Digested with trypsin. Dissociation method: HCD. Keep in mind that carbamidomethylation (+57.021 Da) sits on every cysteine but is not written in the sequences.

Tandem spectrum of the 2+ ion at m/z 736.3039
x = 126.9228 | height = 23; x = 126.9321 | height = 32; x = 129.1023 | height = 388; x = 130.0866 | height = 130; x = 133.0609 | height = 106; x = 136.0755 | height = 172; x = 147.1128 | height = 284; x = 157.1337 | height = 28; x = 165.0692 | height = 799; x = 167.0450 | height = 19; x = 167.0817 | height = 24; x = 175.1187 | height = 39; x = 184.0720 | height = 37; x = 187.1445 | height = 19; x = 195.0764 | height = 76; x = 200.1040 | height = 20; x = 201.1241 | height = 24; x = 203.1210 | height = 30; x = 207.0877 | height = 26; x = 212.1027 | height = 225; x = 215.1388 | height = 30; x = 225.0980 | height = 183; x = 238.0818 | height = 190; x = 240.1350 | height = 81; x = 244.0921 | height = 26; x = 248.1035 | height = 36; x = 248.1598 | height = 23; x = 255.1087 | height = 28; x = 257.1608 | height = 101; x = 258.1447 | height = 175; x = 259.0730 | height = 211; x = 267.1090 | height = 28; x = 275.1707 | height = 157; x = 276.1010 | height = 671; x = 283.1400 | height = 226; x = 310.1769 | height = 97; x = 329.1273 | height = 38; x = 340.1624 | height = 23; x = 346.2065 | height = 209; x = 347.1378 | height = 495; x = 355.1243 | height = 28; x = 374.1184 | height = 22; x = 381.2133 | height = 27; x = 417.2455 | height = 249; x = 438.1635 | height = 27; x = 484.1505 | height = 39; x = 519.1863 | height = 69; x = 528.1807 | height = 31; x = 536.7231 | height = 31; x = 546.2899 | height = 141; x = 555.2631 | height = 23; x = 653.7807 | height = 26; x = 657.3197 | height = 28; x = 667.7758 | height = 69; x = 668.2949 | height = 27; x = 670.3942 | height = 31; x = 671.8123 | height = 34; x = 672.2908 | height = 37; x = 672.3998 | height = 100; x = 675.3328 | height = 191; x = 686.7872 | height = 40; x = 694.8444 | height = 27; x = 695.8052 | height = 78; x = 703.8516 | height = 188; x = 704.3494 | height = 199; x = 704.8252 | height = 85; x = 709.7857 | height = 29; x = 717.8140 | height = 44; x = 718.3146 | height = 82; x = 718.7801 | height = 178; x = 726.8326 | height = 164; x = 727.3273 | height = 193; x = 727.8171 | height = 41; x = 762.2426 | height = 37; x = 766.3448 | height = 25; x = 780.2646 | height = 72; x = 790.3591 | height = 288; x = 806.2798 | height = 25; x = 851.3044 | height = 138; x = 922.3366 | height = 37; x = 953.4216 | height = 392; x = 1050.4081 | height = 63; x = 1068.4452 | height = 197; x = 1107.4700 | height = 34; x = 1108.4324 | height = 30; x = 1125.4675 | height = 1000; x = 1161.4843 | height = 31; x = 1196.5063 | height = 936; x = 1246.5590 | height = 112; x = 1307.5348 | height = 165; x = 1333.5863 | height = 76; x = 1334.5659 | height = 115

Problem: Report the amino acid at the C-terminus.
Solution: Lysine, K.

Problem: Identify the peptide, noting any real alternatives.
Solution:
- M[Oxidation]QAGDYDEEAAQK | near certain

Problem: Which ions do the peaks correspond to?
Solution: 147.1128 is y1+ | 275.1707 is y2+ | 346.2065 is y3+ | 417.2455 is y4+ | 546.2899 is y5+ | 675.3328 is y6+ | 790.3591 is y7+ | 953.4216 is y8+ | 1068.4452 is y9+ | 1125.4675 is y10+ | 1196.5063 is y11+ | 276.1010 is b2+ | 347.1378 is b3+ | 519.1863 is b5+ | 129.1023 is y1-H2O+ | 130.0866 is y1-NH3+ | 257.1608 is y2-H2O+ | 258.1447 is y2-NH3+ | 657.3197 is y6-H2O+ | 1108.4324 is y10-NH3+ | 1307.5348 is y12-NH3+ | 653.7807 is y12-H2O++ | 212.1027 is b2-CH4SO+ | 259.0730 is b2-NH3+ | 283.1400 is b3-CH4SO+ | 329.1273 is b3-H2O+ | 340.1624 is b4-CH4SO+ | 248.1035 is a2+ | 200.1040 is int QA | 244.0921 is int AGD | 374.1184 is int DEE | 136.0755 is immonium Y

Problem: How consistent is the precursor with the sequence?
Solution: The calculated m/z comes out at 736.3039, for an error of 0.0 ppm.

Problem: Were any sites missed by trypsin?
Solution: Missed cleavages: none.

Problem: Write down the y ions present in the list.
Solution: y1, y2, y3, y4, y5, y6, y7, y8, y9, y10 and y11.